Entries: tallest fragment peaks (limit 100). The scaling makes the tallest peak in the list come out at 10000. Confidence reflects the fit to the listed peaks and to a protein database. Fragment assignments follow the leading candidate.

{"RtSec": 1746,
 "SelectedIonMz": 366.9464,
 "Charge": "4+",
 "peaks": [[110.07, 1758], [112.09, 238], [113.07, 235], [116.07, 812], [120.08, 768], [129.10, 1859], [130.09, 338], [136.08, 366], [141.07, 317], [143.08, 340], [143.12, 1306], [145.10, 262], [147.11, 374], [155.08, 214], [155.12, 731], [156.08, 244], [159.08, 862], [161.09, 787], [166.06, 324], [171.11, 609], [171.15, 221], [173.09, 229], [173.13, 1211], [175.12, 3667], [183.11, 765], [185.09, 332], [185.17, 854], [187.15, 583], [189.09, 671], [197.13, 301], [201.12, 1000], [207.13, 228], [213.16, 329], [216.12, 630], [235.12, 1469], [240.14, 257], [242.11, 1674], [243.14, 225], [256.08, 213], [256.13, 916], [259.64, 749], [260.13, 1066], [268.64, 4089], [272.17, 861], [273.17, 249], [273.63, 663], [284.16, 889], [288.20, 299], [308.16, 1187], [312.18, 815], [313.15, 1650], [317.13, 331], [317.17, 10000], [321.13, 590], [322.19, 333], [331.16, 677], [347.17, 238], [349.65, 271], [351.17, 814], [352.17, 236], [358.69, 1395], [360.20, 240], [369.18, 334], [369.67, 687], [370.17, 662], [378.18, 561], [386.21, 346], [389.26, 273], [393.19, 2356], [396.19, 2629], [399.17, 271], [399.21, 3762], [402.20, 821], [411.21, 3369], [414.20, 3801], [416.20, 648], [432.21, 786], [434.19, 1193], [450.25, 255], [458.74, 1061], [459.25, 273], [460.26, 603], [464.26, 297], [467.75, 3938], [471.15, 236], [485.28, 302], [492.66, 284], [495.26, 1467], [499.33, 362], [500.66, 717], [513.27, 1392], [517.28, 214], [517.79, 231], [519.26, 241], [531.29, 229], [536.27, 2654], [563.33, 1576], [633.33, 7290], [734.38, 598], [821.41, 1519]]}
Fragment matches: [(175.12, "y1 +R"), (312.18, "y2 +H"), (399.21, "y3 +S"), (536.27, "y4 +H"), (268.64, "y4++"), (633.33, "y5 +P"), (317.17, "y5++"), (734.38, "y6 +T"), (821.41, "y7 +S"), (411.21, "y7++"), (467.75, "y8++ +L"), (517.28, "y9++ +V"), (159.08, "b2 +TG"), (260.13, "b3 +T"), (331.16, "b4 +A"), (432.21, "b5 +T"), (259.64, "y4-H2O++"), (308.16, "y5-H2O++"), (358.69, "y6-H2O++"), (402.20, "y7-H2O++"), (458.74, "y8-H2O++"), (141.07, "b2-H2O"), (242.11, "b3-H2O"), (313.15, "b4-H2O"), (414.20, "b5-H2O"), (513.27, "b6-H2O"), (145.10, "internal-TA-CO"), (155.08, "internal-TA-H2O"), (161.09, "internal-ST-CO"), (173.09, "internal-TA"), (173.13, "internal-TV-CO"), (183.11, "internal-TV-H2O"), (185.17, "internal-VL-CO"), (189.09, "internal-ST"), (201.12, "internal-TV"), (207.13, "internal-PH-CO"), (213.16, "internal-VL"), (235.12, "internal-PH"), (110.07, "imm(H)"), (112.09, "imm(R-NH3)")]
Sequences that fit:
1. TGTATVLSTPHSHR (confidence 99%)
Elemental formula: C61H101N21O21 | Monoisotopic mass: 1463.7481 Da | Protein: Centrosome-associated protein ALMS1 (ALMS1, Q8TCU4) | Organism: Homo sapiens

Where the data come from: The biological material was derived from Homo sapiens. The peptides come from proteins digested with trypsin. Ion dissociation was performed by HCD.